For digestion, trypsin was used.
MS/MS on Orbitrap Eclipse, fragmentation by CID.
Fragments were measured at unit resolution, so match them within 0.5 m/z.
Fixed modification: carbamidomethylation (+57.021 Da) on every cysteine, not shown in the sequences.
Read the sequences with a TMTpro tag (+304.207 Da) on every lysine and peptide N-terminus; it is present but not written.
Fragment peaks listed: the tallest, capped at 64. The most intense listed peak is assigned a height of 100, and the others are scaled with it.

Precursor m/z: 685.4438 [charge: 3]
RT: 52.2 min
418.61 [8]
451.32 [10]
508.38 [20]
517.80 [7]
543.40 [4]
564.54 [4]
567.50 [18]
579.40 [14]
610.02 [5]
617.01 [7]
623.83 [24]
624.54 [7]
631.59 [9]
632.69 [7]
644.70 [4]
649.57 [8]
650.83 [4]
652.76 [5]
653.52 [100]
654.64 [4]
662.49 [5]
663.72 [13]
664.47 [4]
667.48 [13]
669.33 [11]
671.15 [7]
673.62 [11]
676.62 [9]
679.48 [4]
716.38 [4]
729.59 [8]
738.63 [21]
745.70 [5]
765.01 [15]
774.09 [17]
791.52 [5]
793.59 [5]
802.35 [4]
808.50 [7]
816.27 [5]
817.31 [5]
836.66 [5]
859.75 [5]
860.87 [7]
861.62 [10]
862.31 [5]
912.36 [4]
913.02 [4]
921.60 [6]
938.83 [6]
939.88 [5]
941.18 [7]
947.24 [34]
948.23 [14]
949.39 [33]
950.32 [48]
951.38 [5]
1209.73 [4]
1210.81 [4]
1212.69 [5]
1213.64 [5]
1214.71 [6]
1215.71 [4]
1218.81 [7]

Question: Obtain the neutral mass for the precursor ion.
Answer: A neutral mass of 2053.310 Da follows from (m/z − 1.00728) × 3.

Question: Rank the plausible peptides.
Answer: KVPTVLQTAGK [99%]

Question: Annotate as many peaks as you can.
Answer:
b6²⁺: 623.83
b8²⁺: 738.63
y2: 508.38
b5²⁺: 567.50
b9²⁺: 774.09
b9-H2O²⁺: 765.01
y3: 579.40
y1: 451.32
y9: 1218.81
y5: 808.50
y6: 921.60
y9²⁺: 610.02
y4-H2O: 662.49
b2: 836.66

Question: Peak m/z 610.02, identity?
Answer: The peak at m/z 610.02 is the ion y9²⁺, which here means the last 9 residues (PTVLQTAGK), charge 2+.

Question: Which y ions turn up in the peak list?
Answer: y1, y2, y3, y5, y6 and y9.

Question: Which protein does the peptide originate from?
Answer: Retinol-binding protein 3 (RBP3, P10745), residues 936 to 946.